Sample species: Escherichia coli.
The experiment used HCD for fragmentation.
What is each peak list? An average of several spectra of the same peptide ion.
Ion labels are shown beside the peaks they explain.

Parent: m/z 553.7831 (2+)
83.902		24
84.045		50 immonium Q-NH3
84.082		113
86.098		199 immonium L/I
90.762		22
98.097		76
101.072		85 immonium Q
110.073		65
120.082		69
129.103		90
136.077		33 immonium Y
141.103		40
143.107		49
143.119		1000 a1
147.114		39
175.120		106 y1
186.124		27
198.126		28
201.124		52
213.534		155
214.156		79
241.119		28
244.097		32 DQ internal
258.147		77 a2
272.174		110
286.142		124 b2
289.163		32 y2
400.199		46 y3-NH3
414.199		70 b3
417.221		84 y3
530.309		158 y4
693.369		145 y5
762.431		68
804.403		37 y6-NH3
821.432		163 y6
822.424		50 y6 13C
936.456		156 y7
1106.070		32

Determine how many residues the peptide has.
8 residues in total.

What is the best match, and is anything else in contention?
1. (cam)-LDQYIQNR	98%